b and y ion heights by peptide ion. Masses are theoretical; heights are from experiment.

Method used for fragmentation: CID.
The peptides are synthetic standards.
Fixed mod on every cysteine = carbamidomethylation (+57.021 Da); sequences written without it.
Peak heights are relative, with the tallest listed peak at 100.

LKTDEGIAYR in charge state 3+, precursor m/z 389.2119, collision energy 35
175.119		5 = y1
205.113		14 = y3++
242.186		4 = b2
261.655		9 = y4++
290.166		6 = y5++
294.155		4 = b5++
322.666		5 = b6++
338.182		27 = y2
354.687		2 = y6++
379.208		37 = b7++
409.219		100 = y3
414.727		10 = b8++
458.261		7 = b4
462.725		8 = y8++
522.303		6 = y4
526.772		7 = y9++
579.325		3 = y5
587.304		5 = b5
644.325		22 = b6
757.409		7 = b7

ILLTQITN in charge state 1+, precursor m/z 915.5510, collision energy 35
340.259		8 = b3
441.307		5 = b4
475.251		8 = y4
569.366		59 = b5
576.299		23 = y5
682.450		100 = b6
689.383		17 = y6
783.497		52 = b7
802.467		2 = y7

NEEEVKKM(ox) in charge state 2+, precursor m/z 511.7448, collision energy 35
166.053		22 = y1
244.093		48 = b2
294.148		25 = y2
373.135		31 = b3
390.202		29 = y6++
422.243		37 = y3
454.723		17 = y7++
502.178		86 = b4
521.312		34 = y4
601.246		17 = b5
650.354		42 = y5
729.341		3 = b6
779.397		100 = y6
857.436		27 = b7